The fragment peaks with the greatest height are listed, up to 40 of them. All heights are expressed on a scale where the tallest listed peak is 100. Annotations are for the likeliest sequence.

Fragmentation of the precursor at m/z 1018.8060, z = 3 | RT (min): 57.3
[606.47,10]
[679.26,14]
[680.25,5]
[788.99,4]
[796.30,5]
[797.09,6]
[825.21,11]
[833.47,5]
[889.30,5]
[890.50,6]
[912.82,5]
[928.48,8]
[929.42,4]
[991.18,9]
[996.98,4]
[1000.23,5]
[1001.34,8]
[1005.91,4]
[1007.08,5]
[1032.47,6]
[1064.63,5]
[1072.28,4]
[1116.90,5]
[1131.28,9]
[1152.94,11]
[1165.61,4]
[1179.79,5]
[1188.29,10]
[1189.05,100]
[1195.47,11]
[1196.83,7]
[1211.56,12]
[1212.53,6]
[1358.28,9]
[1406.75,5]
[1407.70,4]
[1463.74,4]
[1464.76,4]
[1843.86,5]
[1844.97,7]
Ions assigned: no ion series assigned
Peptide candidates: no confident match

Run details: The biological source of the sample is Mus musculus. The sample: strain: C57BL/6J; material: soleus muscle; treatment: hindlimb unloading. Digestion: trypsin. MS used: LTQ Orbitrap Elite. Expect fragment mass errors of up to 0.5 m/z.